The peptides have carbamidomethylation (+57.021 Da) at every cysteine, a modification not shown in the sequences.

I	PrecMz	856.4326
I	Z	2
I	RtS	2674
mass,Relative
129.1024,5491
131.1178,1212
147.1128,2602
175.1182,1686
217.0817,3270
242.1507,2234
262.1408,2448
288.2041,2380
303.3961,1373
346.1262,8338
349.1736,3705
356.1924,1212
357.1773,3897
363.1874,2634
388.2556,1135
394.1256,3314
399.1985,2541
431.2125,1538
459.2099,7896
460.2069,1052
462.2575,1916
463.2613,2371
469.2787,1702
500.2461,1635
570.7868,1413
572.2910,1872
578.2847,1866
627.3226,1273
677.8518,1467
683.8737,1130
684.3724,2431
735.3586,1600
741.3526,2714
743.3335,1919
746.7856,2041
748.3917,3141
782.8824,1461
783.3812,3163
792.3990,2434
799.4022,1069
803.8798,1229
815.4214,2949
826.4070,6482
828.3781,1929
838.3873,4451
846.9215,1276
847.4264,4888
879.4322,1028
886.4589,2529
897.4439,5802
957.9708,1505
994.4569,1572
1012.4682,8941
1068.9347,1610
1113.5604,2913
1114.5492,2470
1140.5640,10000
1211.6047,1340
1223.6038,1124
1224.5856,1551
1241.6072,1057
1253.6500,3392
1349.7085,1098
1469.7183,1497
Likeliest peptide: TDELIKDAPTTQHDK
Probability correct: 0.99
PTMs: none
Elemental formula: C72H118N20O28
Mass error: +4.8 ppm
Bond coverage: 10 of 14
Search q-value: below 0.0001
Source protein: Wings apart-like protein homolog (WAPL, Q7Z5K2)
Organism: Homo sapiens
Precursor neutral mass: 1710.851 Da
Order taken from the database: T1-D2, P9-Q12
Annotated peaks: 1140.5640 (y10), 1012.4682 (y9), 346.1262 (b3), 459.2099 (b4), 826.4070 (y7), 897.4439 (y8), 129.1024 (y1-H2O), 847.4264 (precursor-H2O++), 1253.6500 (y11), 217.0817 (b2), 783.3812 (b14++), 748.3917 (y13++), 815.4214 (b7), 147.1128 (y1), 399.1985 (y3), 886.4589 (b8), 262.1408 (y2), 572.2910 (b5), 994.4569 (y9-H2O), 431.2125 (a4), 570.7868 (y10++), 627.3226 (y11++), 683.8737 (y12++), 1349.7085 (y12-NH3), 879.4322 (y8-H2O)

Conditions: This one is from Homo sapiens. The study examines how H3.3K27M oncohistones drive CREB5/ID1 expression to sustain stem-like states in diffuse intrinsic pontine glioma cells, and how CREB5 cooperates with BRG1. Flag-tag immunoprecipitation coupled with mass spectrometry was used to identify interaction partners of a Flag-tagged bait, compared with an empty-vector control. The sample: material: anti-Flag immunoprecipitate from whole-cell lysate; extract: Flag affinity pull-down, SDS-PAGE gel bands. Proteolysis was carried out with trypsin. Fragmentation by HCD; spectra measured on Q Exactive HF.